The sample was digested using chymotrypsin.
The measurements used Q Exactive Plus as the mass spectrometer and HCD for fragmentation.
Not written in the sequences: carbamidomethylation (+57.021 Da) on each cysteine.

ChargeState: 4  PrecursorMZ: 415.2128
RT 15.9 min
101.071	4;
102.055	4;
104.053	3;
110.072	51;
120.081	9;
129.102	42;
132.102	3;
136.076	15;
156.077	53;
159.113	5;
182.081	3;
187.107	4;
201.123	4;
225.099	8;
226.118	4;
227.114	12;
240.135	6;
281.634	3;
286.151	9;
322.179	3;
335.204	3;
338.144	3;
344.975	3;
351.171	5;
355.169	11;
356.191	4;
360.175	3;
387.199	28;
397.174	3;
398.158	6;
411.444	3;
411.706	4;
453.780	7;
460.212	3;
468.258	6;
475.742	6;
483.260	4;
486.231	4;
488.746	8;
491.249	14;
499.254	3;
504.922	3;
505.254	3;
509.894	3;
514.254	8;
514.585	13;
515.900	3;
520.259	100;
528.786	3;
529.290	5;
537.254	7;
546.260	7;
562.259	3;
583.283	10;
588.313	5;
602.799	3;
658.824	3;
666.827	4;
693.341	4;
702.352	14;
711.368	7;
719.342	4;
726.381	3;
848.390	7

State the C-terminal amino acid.
Histidine (H)

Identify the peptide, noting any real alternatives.
VSSREKMEKDIQAH 99%

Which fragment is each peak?
101.071 = immonium Q, 102.055 = immonium E, 104.053 = immonium M, 110.072 = immonium H, 156.077 = y1, 159.113 = a2, 187.107 = b2, 226.118 = y4-NH3 2+, 227.114 = y2, 286.151 = int(RE), 338.144 = y3-NH3, 355.169 = y3, 356.191 = y6 2+, 411.706 = y7-H2O 2+, 460.212 = int(SSRE), 468.258 = y4, 486.231 = y8 2+, 491.249 = y12 3+, 520.259 = y13 3+, 583.283 = y5, 711.368 = y6

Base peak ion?
The peak at m/z 520.259 is the ion y13 3+, which here means the last 13 residues (SSREKMEKDIQAH), charge 3+.